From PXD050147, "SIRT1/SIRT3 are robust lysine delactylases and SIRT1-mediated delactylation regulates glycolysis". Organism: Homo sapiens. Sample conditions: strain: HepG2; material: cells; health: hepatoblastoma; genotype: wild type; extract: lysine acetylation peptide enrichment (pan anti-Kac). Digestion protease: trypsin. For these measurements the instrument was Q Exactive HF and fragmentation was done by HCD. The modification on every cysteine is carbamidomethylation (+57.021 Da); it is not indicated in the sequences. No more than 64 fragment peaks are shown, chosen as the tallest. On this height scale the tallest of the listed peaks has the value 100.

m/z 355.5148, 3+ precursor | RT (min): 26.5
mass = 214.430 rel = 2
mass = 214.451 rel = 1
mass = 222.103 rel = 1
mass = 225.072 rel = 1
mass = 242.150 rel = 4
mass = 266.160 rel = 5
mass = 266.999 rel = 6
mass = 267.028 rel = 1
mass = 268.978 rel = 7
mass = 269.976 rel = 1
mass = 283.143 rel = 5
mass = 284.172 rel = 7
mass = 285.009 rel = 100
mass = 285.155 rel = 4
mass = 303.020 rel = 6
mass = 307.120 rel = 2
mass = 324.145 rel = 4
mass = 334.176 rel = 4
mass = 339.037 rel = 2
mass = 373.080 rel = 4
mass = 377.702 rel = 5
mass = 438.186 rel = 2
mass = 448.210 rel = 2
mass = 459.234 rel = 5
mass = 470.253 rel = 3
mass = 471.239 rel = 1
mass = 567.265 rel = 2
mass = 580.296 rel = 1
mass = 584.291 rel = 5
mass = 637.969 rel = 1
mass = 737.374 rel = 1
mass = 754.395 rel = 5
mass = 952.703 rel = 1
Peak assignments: 266.16 -> y2-H2O, 283.14 -> a2, 284.17 -> y2, 377.70 -> y5++, 459.23 -> y6++, 470.25 -> y3, 567.27 -> y4-NH3, 584.29 -> y4, 737.37 -> y5-NH3, 754.40 -> y5
Sequences that fit:
1. FYK(ac)NWHK: secure, 99%
Molecular formula: C53H69N13O11; Precursor error: -1.3 ppm; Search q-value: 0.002; Protein: Large ribosomal subunit protein uL3 (RPL3, P39023); Protein positions: 118-124; Precursor neutral mass: 1063.523 Da; Order not fixed by the main ion series: H6-K7